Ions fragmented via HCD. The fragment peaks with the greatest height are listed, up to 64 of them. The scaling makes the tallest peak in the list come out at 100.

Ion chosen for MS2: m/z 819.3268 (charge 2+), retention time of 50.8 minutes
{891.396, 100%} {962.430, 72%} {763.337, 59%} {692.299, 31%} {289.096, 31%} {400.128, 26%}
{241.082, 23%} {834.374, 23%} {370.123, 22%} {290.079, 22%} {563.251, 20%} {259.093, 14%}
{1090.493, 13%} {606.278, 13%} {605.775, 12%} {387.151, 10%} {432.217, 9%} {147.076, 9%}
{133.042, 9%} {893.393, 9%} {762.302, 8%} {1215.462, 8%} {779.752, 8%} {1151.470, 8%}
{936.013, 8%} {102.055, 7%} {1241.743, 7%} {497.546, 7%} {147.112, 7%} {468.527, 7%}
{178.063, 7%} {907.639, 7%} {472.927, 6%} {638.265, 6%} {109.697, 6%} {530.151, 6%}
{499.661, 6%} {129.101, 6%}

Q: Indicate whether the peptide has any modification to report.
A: Yes, this peptide has carbamidomethylation on C4.

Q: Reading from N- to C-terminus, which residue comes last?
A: Q = glutamine.

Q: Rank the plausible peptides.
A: EEEC(+57.02)QAGAAEMREQ, very strong

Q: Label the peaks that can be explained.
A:
- y1, 147.076
- y3, 432.217
- y4, 563.251
- y5, 692.299
- y6, 763.337
- y7, 834.374
- y8, 891.396
- y9, 962.430
- y10, 1090.493
- b2, 259.093
- b2-H2O, 241.082
- b3-H2O, 370.123
- b4-H2O, 530.151
- a1, 102.055
- int(C(+57.02)Q), 289.096
- int(EC(+57.02)), 290.079
- Imm-C(cam), 133.042

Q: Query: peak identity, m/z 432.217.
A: The signal at m/z 432.217 corresponds to y3, namely the last 3 residues (REQ), charge 1+.

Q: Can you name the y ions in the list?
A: y1, y3, y4, y5, y6, y7, y8, y9 and y10.

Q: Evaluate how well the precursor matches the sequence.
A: From the calculated m/z, 819.3301, an error of -4.1 ppm follows.